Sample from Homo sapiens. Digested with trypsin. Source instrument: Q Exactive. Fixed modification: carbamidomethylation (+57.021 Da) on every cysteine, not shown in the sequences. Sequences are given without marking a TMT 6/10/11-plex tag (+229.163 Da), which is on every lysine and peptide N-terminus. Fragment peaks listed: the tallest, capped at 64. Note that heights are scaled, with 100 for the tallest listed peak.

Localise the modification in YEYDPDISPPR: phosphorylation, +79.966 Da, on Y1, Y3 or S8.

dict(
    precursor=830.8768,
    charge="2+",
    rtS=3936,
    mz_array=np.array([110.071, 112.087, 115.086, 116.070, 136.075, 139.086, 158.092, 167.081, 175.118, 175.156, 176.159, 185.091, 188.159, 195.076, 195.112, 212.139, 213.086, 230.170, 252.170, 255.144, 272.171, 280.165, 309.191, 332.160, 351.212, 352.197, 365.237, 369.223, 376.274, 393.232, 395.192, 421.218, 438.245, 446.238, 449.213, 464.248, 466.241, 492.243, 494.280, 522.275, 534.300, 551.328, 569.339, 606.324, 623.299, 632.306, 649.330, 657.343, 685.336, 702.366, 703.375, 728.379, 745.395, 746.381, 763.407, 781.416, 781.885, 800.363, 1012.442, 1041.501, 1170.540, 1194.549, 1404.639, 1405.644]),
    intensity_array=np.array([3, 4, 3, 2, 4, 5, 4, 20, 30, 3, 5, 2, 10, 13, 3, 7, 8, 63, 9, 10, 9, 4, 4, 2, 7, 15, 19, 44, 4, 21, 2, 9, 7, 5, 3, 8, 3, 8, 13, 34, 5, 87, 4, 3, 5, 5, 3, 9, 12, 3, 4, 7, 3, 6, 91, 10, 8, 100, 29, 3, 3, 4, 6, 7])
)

The fragment evidence, b3 at 685.336, b4 at 800.363 and b6 at 1012.442, agrees with S8 but not with Y3. S8 fits b2 at 522.275, b4 at 800.363 and b6 at 1012.442; the alternative, Y1, fails to. Result: site S8, YEYDPDIS[Phospho]PPR.

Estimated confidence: 99%
Fragment assignments:
  800.363 b4
  763.407 y7-H3PO4
  551.328 y5-H3PO4
  230.170 tag ion
  369.223 y3
  522.275 b2
  175.118 y1
  1012.442 b6
  393.232 b1
  365.237 a1
  352.197 y3-NH3
  494.280 a2
  685.336 b3
  255.144 y2-NH3
  657.343 a3
  272.171 y2
  213.086 int(DP)
  781.885 parent-H3PO4^2
  351.212 y3-H2O
  438.245 y4-H3PO4
  136.075 imm. Y
  112.087 imm. R-NH3
  1194.549 b8-H3PO4
  158.092 y1-NH3
  1170.540 y10-H3PO4
  195.112 int(PP)
  1041.501 y9-H3PO4
  185.091 int(DP-CO)